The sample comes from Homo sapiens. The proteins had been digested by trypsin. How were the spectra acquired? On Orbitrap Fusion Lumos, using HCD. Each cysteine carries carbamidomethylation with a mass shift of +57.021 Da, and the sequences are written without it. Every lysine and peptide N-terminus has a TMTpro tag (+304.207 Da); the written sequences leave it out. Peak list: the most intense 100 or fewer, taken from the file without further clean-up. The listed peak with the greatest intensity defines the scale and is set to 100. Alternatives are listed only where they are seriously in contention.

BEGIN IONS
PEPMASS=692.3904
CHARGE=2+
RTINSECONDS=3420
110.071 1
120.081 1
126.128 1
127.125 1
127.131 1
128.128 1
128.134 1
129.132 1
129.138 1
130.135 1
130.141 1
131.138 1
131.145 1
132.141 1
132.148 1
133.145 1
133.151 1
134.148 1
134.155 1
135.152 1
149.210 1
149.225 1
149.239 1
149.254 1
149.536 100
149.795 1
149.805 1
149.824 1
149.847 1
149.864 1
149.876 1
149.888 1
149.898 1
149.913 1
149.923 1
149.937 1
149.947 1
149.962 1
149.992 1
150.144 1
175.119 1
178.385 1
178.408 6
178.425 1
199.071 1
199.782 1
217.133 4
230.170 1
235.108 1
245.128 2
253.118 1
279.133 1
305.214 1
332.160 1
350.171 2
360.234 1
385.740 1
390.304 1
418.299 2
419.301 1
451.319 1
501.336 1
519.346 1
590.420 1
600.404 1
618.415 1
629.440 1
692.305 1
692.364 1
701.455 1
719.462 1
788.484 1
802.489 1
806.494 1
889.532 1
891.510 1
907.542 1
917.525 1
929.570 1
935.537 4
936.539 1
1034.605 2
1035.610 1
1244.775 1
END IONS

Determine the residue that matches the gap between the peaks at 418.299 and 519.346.
Measured gap 101.047 versus residue mass 101.048: a match to threonine (T).

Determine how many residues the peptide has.
Its length is 10 residues.

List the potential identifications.
ITVTSEVPFS
Conf.: 0.90
Close rivals: -

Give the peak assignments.
y2 253.118
y3 350.171
b1 418.299
b2 519.346
b3 618.415
b4 719.462
b5 806.494
b6 935.537
b7 1034.605
y2-H2O 235.108
y3-H2O 332.160
b2-H2O 501.336
b3-H2O 600.404
b4-H2O 701.455
b5-H2O 788.484
b6-H2O 917.525
a1 390.304
a3 590.420
a6 907.542
immonium F 120.081
tag ion 305.214
reporter 126.128
reporter 127.125
reporter 127.131
reporter 128.128
reporter 128.134
reporter 129.132
reporter 129.138
reporter 130.135
reporter 130.141
reporter 131.138
reporter 131.145
reporter 132.141
reporter 132.148
reporter 133.145
reporter 133.151
reporter 134.148
reporter 134.155
reporter 135.152
b1 13C 419.301
b6 13C 936.539
b7 13C 1035.610